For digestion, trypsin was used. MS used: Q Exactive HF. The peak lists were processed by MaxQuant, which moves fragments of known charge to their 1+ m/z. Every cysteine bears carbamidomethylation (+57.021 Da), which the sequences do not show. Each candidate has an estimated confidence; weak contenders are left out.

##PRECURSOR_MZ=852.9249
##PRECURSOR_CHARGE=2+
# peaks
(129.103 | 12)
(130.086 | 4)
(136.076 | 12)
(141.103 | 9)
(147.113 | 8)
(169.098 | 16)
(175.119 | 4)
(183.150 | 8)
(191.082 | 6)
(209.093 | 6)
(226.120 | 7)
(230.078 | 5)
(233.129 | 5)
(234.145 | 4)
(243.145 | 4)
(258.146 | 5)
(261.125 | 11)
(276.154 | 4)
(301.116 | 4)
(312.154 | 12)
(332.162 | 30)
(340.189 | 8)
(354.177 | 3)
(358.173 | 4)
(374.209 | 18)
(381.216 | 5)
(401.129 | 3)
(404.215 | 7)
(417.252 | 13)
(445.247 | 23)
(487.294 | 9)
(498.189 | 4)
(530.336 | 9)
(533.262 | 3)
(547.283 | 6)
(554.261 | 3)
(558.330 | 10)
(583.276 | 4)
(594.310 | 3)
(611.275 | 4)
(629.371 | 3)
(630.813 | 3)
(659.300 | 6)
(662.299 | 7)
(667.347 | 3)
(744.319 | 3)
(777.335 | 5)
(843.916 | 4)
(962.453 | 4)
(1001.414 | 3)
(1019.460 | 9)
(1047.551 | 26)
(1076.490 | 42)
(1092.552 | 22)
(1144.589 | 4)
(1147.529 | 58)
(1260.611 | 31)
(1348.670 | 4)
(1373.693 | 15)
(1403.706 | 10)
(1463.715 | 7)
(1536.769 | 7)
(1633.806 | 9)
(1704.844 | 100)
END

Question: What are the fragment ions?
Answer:
147.11 y(1)
276.15 y(2)
404.22 y(4)
533.26 y(5)
662.30 y(6)
777.34 y(7)
962.45 y(9)
1019.46 y(10)
1076.49 y(11)
1147.53 y(12)
1260.61 y(13)
630.81 y(13) 2+
1373.69 y(14)
1536.77 y(15)
1633.81 y(16)
169.10 b(2)
332.16 b(3)
445.25 b(4)
558.33 b(5)
629.37 b(6)
129.10 y(1)-H2O
130.09 y(1)-NH3
258.15 y(2)-H2O
141.10 a(2)
417.25 a(4)
530.34 a(5)
843.92 prec-H2O 2+
1704.84 prec
233.13 internal-PY-CO
243.15 internal-GGK
261.13 internal-PY
358.17 internal-GGKD
374.21 internal-PYL
487.29 internal-PYLL
136.08 Y immonium

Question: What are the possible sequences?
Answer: APYLLAGGGKDEEGAEK
Chance of being right: 0.99